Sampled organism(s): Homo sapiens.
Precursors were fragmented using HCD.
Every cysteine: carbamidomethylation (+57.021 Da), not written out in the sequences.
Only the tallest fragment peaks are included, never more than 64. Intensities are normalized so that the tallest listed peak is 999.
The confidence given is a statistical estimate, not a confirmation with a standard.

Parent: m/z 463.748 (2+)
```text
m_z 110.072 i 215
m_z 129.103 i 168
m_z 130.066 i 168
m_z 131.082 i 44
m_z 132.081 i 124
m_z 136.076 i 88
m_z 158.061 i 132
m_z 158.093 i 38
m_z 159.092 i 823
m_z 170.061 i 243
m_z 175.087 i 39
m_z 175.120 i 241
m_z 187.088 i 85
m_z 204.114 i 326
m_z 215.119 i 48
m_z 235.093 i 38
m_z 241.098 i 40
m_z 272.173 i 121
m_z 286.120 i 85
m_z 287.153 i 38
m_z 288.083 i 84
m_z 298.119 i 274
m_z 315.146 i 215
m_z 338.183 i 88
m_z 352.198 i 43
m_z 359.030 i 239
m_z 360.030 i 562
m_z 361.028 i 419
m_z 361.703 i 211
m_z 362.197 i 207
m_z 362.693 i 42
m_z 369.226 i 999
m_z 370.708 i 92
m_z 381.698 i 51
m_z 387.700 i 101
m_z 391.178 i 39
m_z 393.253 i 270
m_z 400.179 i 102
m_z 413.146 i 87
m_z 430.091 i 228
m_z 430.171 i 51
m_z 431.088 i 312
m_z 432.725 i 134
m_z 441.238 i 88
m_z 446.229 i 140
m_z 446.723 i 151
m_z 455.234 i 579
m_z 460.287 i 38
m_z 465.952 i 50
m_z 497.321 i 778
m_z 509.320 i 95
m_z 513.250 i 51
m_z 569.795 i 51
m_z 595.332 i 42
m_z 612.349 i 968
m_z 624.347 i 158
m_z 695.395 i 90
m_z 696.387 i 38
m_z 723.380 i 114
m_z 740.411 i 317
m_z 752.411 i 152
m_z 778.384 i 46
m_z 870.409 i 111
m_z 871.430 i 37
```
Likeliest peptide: WQDKPPR - 99%
Mods: none
Molecular formula: C42H63N13O11
Calculated monoisotopic mass: 925.4770 Da
Share of listed intensity explained: 51%
Bonds covered: 6 of 6
From protein: Protein Smaug homolog 2 (SAMD4B, Q5PRF9)
Position in protein: 190-196
Taxon: Homo sapiens
Neutral mass: 925.481 Da
Explained peaks:
158.093  y1-NH3+
159.092  imm W
175.120  y1+
272.173  y2+
287.153  a2+
298.119  b2-NH3+
315.146  b2+
352.198  y3-NH3+
361.703  y6-H2O++
362.197  y6-NH3++
369.226  y3+
370.708  y6++
413.146  b3-NH3+
430.171  b3+
455.234  p-NH3++
497.321  y4+
612.349  y5+
723.380  y6-NH3+
740.411  y6+